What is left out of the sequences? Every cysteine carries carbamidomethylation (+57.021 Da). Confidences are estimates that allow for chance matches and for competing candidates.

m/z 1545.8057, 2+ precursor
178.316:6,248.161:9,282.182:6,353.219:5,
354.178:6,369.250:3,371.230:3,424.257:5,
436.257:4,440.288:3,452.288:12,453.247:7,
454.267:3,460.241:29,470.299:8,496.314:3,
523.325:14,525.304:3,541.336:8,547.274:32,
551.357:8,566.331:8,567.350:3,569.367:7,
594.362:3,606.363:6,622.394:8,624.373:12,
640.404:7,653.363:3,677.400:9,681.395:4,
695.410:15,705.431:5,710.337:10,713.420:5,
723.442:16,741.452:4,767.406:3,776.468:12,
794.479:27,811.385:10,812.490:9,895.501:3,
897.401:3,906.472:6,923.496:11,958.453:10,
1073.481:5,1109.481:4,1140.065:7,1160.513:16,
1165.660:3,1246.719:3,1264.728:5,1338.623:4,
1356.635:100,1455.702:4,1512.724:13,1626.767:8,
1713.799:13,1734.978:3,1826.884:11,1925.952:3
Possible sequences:
- VTVLGVATAPQQVLSNGVPVSN(deam)FTYSPDTK (confidence 99%)
Elemental formula: C138H220N34O46; Species: Homo sapiens; Neutral mass: 3089.597 Da; Residues whose order the peaks leave open: V1-G5, P10-Q12, P19-V20, P27-D28, T29-K30
Identified fragments: 248.161 (y2), 282.182 (b3-H2O), 353.219 (internal-GVPV), 354.178 (internal-PQQ), 369.250 (internal-VLGV), 371.230 (internal-TVLG), 452.288 (b5-H2O), 453.247 (internal-PQQV), 460.241 (y4), 470.299 (b5), 547.274 (y5), 551.357 (b6-H2O), 566.331 (internal-PQQVL), 569.367 (b6), 622.394 (b7-H2O), 640.404 (b7), 653.363 (internal-PQQVLS), 710.337 (y6), 723.442 (b8-H2O), 741.452 (b8), 794.479 (b9-H2O), 811.385 (y7), 812.490 (b9), 958.453 (y8), 1073.481 (y9), 1140.065 (y21++), 1160.513 (y10), 1165.660 (b12), 1246.719 (b13-H2O), 1264.728 (b13), 1338.623 (y12-H2O), 1356.635 (y12), 1455.702 (y13), 1512.724 (y14), 1626.767 (y15), 1713.799 (y16), 1734.978 (b18), 1826.884 (y17), 1925.952 (y18)

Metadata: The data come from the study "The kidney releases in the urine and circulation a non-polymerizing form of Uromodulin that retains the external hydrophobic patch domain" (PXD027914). The material is from Homo sapiens. The peptides result from digestion with trypsin. Fragmentation = HCD.